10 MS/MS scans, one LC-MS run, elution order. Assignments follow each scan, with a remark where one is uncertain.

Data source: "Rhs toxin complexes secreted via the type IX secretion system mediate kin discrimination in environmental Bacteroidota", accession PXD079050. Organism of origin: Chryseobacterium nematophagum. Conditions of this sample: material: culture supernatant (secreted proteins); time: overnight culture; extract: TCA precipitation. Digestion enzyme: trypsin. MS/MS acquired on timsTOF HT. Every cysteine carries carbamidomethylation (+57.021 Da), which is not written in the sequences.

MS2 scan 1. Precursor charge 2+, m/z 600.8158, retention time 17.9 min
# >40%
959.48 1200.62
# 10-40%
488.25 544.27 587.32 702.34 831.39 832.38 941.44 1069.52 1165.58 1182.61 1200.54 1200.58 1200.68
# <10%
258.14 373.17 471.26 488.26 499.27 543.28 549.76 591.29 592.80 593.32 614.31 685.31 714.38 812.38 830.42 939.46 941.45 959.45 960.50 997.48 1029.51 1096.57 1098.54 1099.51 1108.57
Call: unidentified

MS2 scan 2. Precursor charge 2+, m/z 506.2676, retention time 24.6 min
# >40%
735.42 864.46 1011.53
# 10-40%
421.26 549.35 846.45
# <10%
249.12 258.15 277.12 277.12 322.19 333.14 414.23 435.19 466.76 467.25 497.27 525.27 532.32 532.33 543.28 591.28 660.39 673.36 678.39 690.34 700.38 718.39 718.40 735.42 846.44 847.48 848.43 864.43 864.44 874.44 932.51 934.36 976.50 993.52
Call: no reliable match

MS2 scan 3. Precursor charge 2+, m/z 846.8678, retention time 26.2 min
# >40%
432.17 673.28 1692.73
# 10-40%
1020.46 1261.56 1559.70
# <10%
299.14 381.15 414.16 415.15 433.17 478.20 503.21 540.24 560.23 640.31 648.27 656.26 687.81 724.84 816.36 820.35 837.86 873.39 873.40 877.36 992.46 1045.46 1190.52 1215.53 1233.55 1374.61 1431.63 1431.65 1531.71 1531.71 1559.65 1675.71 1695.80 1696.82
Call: unknown

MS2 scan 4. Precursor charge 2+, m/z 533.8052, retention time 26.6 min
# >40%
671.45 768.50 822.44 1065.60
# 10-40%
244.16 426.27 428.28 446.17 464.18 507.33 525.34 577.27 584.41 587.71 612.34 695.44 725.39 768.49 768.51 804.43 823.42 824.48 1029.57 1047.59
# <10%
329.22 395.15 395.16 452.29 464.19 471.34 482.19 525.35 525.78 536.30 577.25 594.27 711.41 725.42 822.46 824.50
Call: [Acetyl]-SVIRNPNPK - tentative, 50%
Assigned peaks: {"612.34": "b5", "244.16": "y2", "725.42": "y6"}

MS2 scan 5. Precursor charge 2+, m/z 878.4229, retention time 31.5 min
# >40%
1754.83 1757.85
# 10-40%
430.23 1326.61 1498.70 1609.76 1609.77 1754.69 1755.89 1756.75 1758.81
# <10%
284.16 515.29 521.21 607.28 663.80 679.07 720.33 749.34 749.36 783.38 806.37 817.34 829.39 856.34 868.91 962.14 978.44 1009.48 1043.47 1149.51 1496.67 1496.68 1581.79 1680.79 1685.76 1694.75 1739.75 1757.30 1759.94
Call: unassigned

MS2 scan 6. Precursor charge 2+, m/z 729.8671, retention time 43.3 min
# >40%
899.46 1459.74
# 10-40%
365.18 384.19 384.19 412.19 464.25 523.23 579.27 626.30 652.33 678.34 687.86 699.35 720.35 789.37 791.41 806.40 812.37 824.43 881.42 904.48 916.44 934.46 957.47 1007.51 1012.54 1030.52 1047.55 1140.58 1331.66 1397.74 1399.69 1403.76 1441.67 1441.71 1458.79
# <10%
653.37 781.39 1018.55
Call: ETSELSLNQYFK - leaning, 80%
Assigned peaks: {"899.46": "y7", "699.35": "y5", "1012.54": "y8"}

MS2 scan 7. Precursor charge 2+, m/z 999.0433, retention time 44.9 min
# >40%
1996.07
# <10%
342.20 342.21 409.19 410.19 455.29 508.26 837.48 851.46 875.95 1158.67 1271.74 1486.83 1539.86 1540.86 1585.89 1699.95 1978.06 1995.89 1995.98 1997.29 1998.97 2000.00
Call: no peptide assigned

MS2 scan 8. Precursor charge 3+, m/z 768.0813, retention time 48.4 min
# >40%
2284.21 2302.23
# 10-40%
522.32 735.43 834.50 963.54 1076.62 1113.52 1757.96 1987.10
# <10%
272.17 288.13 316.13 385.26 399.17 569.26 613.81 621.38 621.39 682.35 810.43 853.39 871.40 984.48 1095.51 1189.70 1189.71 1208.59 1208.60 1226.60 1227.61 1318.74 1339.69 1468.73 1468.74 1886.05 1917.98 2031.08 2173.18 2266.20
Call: ETSVKSAVMPVTLDAIPTEVSK - doubtful, 25%
Assigned peaks: {"2302.23": "precursor", "1757.96": "y17", "1886.05": "y18", "2173.18": "y21"}

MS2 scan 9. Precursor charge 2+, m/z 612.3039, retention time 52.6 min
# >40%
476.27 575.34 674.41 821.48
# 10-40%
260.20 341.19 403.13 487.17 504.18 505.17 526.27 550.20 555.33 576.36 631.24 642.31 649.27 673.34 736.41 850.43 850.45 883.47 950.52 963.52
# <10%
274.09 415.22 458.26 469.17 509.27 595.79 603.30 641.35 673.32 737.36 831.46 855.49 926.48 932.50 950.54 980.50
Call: unassigned

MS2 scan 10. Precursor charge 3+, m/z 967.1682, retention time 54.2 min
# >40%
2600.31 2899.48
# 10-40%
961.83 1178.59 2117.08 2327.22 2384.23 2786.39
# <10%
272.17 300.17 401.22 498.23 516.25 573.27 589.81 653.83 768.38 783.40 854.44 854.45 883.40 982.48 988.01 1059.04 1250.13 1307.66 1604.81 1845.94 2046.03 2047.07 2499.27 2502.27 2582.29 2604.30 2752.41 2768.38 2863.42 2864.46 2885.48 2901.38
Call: none found